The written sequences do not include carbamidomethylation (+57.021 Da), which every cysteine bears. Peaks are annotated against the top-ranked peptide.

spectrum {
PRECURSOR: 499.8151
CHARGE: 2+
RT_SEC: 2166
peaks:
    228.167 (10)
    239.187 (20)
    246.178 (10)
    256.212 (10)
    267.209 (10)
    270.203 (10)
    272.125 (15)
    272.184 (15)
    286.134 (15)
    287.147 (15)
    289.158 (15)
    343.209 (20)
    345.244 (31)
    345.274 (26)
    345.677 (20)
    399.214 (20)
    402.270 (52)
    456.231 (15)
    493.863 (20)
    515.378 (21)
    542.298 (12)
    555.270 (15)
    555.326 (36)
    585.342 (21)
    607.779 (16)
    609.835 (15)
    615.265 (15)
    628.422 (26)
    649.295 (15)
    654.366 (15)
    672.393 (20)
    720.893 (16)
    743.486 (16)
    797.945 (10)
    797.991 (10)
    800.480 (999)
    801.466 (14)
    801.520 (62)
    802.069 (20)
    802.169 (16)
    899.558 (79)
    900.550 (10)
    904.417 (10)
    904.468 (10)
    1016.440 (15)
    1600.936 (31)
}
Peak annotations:
| m/z | ion |
|---|---|
| 246.178 | y2 |
| 345.244 | y3 |
| 402.270 | y4 |
| 628.422 | y6 |
| 743.486 | y7 |
| 800.480 | y8 |
| 899.558 | y9 |
| 654.366 | b7 |
| 228.167 | a3 |
| 272.125 | int. VGD |
| 286.134 | int. GDL |
| 399.214 | int. GDLI |
| 900.550 | y9 isotope |
Proposed peptides:
* VVGDLIGVVK	near certain, 99%
Modified residues: none; Mass error: -1.5 ppm; Explained intensity: 68%; Bond coverage: 7 of 9; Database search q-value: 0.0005; Protein match: Adenylosuccinate synthetase, chloroplastic (PURA, A0A1R3HIY5); Residues: 324-333

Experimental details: Sample organism: Corchorus olitorius. The sample: strain: O-4; material: seedling. Enzymatic digestion was performed using trypsin. The experiment used TripleTOF 6600 as its mass spectrometer.